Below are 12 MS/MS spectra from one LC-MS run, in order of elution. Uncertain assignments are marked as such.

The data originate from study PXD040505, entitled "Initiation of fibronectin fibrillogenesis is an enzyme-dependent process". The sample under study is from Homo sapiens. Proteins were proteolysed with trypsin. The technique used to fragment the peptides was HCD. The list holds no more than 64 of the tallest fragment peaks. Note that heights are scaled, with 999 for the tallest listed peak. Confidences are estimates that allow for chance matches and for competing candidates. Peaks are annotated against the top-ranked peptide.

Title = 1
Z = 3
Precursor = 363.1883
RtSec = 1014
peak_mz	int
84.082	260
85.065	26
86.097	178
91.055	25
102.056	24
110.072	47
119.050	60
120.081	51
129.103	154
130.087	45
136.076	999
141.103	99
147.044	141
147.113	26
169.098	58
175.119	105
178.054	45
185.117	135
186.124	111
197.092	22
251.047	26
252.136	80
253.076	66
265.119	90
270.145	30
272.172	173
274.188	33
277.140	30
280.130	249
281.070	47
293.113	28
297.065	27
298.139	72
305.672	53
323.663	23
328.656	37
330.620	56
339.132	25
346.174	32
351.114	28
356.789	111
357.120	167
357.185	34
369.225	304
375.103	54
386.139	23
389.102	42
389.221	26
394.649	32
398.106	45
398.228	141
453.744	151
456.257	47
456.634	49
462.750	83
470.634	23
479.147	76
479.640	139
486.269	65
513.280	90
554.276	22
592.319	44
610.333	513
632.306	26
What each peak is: {"102.056": "E immonium", "136.076": "Y immonium", "175.119": "y_1", "185.117": "y_3(2+)", "265.119": "a_2", "272.172": "y_2", "293.113": "b_2", "305.672": "y_6(2+)", "357.185": "prec-H2O(3+)", "369.225": "y_3", "389.221": "y_7-H2O(2+)", "398.228": "y_7(2+)", "453.744": "y_8-H2O(2+)", "456.257": "y_4", "462.750": "y_8(2+)", "513.280": "y_5", "592.319": "y_6-H2O", "610.333": "y_6", "632.306": "b_5"}
Hits:
1) YEK(cam)PGSPPR (0.90)
Matched intensity: 50% | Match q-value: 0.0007

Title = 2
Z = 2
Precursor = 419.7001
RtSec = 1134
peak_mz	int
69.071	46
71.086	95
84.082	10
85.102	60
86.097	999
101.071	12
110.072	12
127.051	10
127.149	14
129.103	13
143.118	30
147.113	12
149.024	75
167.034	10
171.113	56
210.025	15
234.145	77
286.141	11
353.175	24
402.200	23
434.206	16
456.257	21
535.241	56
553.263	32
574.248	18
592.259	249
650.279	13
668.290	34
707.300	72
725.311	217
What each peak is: {"84.082": "K-NH3 immonium", "86.097": "L/I immonium", "129.103": "y_1-H2O", "143.118": "a_2", "147.113": "y_1", "171.113": "b_2", "234.145": "y_2", "286.141": "b_3", "434.206": "y_3-H2O", "553.263": "y_4", "650.279": "y_5-H2O", "668.290": "y_5", "707.300": "y_6-H2O", "725.311": "y_6"}
Hits:
1) IGDTW(diox)SK (0.90)
Matched intensity: 68% | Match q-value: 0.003

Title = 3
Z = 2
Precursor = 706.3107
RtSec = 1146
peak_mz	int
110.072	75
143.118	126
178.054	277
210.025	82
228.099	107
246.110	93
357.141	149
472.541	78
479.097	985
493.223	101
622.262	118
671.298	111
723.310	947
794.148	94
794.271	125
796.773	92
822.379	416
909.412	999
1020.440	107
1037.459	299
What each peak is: {"228.099": "b_3-H2O", "246.110": "b_3", "357.141": "b_4-H2O", "493.223": "y_4", "622.262": "y_5", "671.298": "b_7-H2O", "723.310": "y_6", "822.379": "y_7", "909.412": "y_8", "1020.440": "y_9-NH3", "1037.459": "y_9"}
Hits:
1) SGTEQSVTEC(cam)ASR (0.99)
Matched intensity: 64% | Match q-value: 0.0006

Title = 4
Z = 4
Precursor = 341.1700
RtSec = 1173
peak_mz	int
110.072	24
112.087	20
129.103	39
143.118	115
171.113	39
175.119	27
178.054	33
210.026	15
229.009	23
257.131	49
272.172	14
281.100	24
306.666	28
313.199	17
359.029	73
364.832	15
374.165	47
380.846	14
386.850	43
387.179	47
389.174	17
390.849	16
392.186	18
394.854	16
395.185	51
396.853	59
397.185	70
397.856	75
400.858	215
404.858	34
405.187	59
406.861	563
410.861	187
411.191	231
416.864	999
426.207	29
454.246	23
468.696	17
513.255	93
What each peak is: {"112.087": "R-NH3 immonium", "143.118": "a_2", "171.113": "b_2", "175.119": "y_1", "272.172": "y_2", "313.199": "internal GVR", "364.832": "y_10(3+)", "397.856": "y_11(3+)", "416.864": "y_12(3+)", "468.696": "y_9(2+)"}
Hits:
1) LGVRPSQGGEAPR plus a calcium ion in place of two protons (+37.947 Da), site not determined (0.90)

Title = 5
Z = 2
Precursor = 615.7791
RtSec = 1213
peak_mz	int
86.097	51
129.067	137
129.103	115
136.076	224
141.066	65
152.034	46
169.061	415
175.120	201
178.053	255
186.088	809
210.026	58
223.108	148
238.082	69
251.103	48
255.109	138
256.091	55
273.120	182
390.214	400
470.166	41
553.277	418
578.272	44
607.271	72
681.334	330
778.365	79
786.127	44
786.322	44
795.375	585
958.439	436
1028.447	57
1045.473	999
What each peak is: {"136.076": "Y immonium", "169.061": "b_2-NH3", "175.120": "y_1", "186.088": "b_2", "223.108": "internal SY-CO", "251.103": "internal SY", "255.109": "b_3-H2O", "256.091": "b_3-NH3", "273.120": "b_3", "390.214": "y_3", "553.277": "y_4", "607.271": "prec-NH3(2+)", "681.334": "y_5", "795.375": "y_6", "958.439": "y_7", "1028.447": "y_8-NH3", "1045.473": "y_8"}
Hits:
1) GQSYNQYSQR (0.99)
Matched intensity: 84% | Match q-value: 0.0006

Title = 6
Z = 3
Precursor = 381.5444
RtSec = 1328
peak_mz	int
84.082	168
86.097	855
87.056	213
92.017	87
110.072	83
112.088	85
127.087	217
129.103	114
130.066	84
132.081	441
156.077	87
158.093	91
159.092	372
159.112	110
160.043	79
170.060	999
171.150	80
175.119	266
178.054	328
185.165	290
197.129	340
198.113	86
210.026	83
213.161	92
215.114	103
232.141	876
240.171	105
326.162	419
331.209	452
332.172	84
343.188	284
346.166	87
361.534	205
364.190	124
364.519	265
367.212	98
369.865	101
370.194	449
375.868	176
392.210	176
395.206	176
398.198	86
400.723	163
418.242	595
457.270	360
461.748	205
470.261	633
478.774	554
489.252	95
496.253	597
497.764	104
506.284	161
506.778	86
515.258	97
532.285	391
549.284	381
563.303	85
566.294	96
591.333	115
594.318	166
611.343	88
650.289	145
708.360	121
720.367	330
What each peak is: {"87.056": "N immonium", "112.088": "R-NH3 immonium", "158.093": "y_1-NH3", "159.092": "W immonium", "175.119": "y_1", "215.114": "y_2-NH3", "232.141": "y_2", "326.162": "b_2-NH3", "331.209": "y_3", "343.188": "b_2", "375.868": "prec-NH3(3+)", "392.210": "y_7-NH3(2+)", "398.198": "b_6-NH3(2+)", "400.723": "y_7(2+)", "418.242": "y_4", "470.261": "y_8-NH3(2+)", "478.774": "y_8(2+)", "515.258": "y_5-NH3", "532.285": "y_5", "594.318": "b_4-NH3", "611.343": "b_4", "708.360": "b_5-NH3"}
Hits:
1) WRPK(carb)NSVGR (0.90)
Matched intensity: 41% | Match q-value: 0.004

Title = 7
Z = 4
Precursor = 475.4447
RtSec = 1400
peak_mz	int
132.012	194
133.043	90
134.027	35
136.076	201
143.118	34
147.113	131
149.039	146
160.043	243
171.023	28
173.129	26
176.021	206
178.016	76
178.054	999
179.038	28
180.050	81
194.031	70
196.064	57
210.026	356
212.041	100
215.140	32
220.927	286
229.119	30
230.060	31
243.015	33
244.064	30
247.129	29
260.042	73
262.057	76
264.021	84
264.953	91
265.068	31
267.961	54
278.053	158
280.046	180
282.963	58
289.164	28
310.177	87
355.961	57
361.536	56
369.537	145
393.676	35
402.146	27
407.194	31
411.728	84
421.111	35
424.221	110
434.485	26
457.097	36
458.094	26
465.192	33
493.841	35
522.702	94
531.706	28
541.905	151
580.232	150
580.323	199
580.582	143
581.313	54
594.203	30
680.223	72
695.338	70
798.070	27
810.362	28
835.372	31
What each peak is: {"133.043": "a_1", "136.076": "Y immonium", "147.113": "y_1", "310.177": "y_2", "402.146": "b_9(3+)", "407.194": "y_3-NH3", "424.221": "y_3", "541.905": "y_13(3+)", "594.203": "b_9-NH3(2+)", "680.223": "b_11-NH3(2+)", "695.338": "y_6", "810.362": "y_7"}
Hits:
1) C(cam)DSSRWC(cam)HDN(deam)GVNYK (0.75)
2) other (0.25)

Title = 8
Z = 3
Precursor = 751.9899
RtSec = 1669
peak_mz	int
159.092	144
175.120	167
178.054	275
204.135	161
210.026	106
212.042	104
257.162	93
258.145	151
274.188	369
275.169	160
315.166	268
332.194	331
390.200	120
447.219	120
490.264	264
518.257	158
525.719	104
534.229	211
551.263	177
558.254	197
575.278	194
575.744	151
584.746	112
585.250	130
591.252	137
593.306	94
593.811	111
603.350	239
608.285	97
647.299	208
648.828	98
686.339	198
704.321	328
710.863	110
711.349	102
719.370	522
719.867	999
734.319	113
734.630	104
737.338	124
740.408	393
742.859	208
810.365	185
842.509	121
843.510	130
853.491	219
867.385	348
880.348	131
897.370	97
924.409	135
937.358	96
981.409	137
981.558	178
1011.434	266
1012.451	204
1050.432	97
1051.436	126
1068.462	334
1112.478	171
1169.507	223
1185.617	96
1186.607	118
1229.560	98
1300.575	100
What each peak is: {"159.092": "W immonium", "257.162": "y_2-H2O", "258.145": "y_2-NH3", "275.169": "y_2", "447.219": "y_3", "534.229": "b_5-NH3", "551.263": "b_5", "558.254": "y_4-NH3", "575.278": "y_4", "584.746": "b_10-H2O(2+)", "585.250": "y_9(2+)", "704.321": "y_5", "737.338": "b_6", "867.385": "y_6", "880.348": "b_7-NH3", "897.370": "b_7", "1051.436": "y_8-NH3", "1068.462": "y_8", "1169.507": "y_9"}
Hits:
1) QDGHLWC(cam)STTSNYEQD(cam)QK (0.40)
2) QDGHLWC(cam)STTSNYEQDQK(cam) (0.20)
3) QDGHLWC(cam)STTSNYE(cam)QDQK (0.10)
4) other (0.30)

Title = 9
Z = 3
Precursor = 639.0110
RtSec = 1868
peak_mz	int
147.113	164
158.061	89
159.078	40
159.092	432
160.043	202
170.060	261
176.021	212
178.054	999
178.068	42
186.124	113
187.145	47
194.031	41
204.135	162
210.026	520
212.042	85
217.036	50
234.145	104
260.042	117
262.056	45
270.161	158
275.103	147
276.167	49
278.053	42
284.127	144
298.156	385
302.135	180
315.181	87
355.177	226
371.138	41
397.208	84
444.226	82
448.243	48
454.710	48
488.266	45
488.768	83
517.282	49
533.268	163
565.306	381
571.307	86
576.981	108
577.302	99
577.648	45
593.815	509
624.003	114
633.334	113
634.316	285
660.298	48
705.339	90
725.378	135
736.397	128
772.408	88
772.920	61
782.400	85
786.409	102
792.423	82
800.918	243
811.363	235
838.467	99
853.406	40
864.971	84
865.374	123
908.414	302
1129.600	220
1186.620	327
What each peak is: none
Hits: not identified

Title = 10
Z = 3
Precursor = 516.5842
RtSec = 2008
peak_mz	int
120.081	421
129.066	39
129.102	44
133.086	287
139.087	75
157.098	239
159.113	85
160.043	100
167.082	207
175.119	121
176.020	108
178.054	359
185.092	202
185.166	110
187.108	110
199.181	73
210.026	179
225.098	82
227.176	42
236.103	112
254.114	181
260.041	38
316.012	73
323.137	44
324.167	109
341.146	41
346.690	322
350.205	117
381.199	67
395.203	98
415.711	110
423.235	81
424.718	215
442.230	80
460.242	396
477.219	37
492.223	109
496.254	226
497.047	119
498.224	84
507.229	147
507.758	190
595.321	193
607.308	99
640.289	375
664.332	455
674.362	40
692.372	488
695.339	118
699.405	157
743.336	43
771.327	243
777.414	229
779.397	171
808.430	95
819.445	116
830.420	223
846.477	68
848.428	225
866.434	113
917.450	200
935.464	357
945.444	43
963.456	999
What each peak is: {"120.081": "F immonium", "129.102": "y_1-H2O", "225.098": "b_2", "324.167": "b_3", "423.235": "b_4", "442.230": "y_4-H2O", "460.242": "y_4", "607.308": "y_5", "640.289": "b_6", "664.332": "y_6", "743.336": "a_7", "771.327": "b_7", "777.414": "y_7"}
Hits:
1) SHVVC(cam)GMLGFPSEK (0.99)
Matched intensity: 24% | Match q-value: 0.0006

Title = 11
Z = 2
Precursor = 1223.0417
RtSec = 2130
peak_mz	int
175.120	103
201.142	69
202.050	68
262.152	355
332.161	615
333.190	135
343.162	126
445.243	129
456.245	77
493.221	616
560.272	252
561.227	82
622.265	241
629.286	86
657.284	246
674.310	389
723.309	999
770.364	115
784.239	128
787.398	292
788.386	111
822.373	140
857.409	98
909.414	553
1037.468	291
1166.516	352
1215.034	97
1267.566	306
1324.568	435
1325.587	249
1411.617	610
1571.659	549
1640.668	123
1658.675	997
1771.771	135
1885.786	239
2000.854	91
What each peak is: {"175.120": "y_1", "262.152": "y_2", "332.161": "b_2", "333.190": "y_3", "343.162": "internal LDN", "445.243": "b_3", "456.245": "internal LDNL", "493.221": "y_4", "560.272": "b_4", "622.265": "y_5", "657.284": "b_5-NH3", "674.310": "b_5", "723.309": "y_6", "770.364": "b_6-NH3", "787.398": "b_6", "822.373": "y_7", "857.409": "b_7-NH3", "909.414": "y_8", "1037.468": "y_9", "1166.516": "y_10", "1267.566": "y_11", "1324.568": "y_12", "1411.617": "y_13", "1571.659": "y_14", "1640.668": "y_15-H2O", "1658.675": "y_15", "1771.771": "y_16", "1885.786": "y_17", "2000.854": "y_18"}
Hits:
1) IW(diox)LDNLSC(cam)SGTEQSVTEC(cam)ASR (0.90)
Matched intensity: 92% | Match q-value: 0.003

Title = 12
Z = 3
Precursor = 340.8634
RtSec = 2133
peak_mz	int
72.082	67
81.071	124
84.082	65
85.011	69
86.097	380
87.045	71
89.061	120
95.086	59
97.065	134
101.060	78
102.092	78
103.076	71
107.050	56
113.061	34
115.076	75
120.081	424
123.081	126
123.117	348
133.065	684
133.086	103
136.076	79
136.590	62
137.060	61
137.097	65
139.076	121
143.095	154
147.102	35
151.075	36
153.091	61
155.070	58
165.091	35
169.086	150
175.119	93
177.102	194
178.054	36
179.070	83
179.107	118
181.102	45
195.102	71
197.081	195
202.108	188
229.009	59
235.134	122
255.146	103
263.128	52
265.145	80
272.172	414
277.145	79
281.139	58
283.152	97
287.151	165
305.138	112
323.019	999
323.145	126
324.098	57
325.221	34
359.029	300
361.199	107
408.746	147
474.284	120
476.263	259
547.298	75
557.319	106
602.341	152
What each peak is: {"86.097": "L/I immonium", "120.081": "F immonium", "136.590": "y_2(2+)", "175.119": "y_1", "177.102": "a_1", "181.102": "b_2(2+)", "255.146": "y_2-NH3", "272.172": "y_2", "361.199": "b_2", "408.746": "y_7(2+)", "474.284": "b_3", "476.263": "y_4", "547.298": "y_5", "602.341": "b_5"}
Hits:
1) (cam)-FRLAGFPR (0.80)
2) other (0.20)